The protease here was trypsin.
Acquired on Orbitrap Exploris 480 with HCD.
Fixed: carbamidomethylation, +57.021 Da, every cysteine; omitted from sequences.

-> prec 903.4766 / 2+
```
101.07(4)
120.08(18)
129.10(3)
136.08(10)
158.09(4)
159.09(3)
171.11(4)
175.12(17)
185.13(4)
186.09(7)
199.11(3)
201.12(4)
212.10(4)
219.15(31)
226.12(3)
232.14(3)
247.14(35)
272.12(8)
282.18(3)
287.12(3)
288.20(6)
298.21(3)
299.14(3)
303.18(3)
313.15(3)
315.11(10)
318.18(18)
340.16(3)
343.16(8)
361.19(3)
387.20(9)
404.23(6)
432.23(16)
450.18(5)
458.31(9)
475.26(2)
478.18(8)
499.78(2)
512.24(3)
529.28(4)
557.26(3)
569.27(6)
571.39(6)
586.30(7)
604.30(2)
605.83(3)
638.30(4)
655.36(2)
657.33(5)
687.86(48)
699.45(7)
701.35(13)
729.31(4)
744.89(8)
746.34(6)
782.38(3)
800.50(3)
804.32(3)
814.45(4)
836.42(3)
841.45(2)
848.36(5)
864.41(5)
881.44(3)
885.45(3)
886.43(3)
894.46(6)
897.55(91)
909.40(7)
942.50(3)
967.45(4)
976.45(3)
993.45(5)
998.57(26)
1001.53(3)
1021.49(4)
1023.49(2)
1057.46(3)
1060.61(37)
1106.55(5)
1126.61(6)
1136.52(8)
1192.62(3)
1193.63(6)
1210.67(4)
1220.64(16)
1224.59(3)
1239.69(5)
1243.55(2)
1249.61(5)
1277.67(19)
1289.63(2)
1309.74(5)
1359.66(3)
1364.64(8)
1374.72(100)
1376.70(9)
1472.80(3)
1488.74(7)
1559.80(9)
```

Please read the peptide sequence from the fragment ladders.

Precursor m/z 903.4766 at 2+ works out to 1804.939 Da neutral mass.

Here is the y series, read from the C-terminus and starting from water plus a proton (19.018):
y1 175.12: +156.10 = R
y2 288.20: +113.08 = L/I
y4 458.31: +170.11 = tentatively A + V, or G + L/I, order unknown
y5 571.39: +113.08 = L/I
y(n) 699.45: +128.06 = tentatively Q, or A + G, order unknown
y(n) 800.50: +101.05 = T
y(n) 897.55: +97.05 = P
y(n) 1060.61: +163.06 = Y
y(n) 1220.64: +160.03 = C(+57.02)
y(n) 1277.67: +57.03 = G
y(n) 1374.72: +97.05 = P
y(n) 1559.80: +185.08 = tentatively A + N, or G + Q, order unknown
From the final y ion to the whole peptide (MH+): 246.15 = tentatively F + V, order unknown

b series, N-terminal residue first, counted from a proton (1.007):
b2 247.14: +246.13 = tentatively F + V, order unknown
b3 318.18: +71.04 = A
b4 432.23: +114.05 = N
b5 529.28: +97.05 = P
b6 586.30: +57.02 = G

So far the sequence reads [gap 246.13]ANPGCYPT[gap 128.06]L[gap 170.11]LR, with masses in place of the unread parts. L is written for L/I.

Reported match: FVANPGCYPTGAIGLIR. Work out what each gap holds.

The gap of 246.13 is FV, calculated 246.137.
The gap of 128.06 is GA, calculated 128.059.
The gap of 170.11 is GL, calculated 170.106.
Peptide mass: 1804.929 Da (calculated).

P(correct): 99%
Peak annotations:
- 175.12: y1
- 288.20: y2
- 458.31: y4
- 571.39: y5
- 699.45: y7
- 800.50: y8
- 897.55: y9
- 1060.61: y10
- 1220.64: y11
- 1277.67: y12
- 1374.72: y13
- 687.86: y13^2
- 744.89: y14^2
- 1559.80: y15
- 247.14: b2
- 318.18: b3
- 432.23: b4
- 529.28: b5
- 586.30: b6
- 158.09: y1-NH3
- 512.24: b5-NH3
- 569.27: b6-NH3
- 729.31: b7-NH3
- 219.15: a2
- 404.23: a4
- 894.46: precursor-H2O^2
- 171.11: internal VA
- 185.13: internal AI
- 186.09: internal AN
- 199.11: internal PT
- 212.10: internal NP
- 315.11: internal PGC
- 478.18: internal PGCY
- 120.08: imm F
- 136.08: imm Y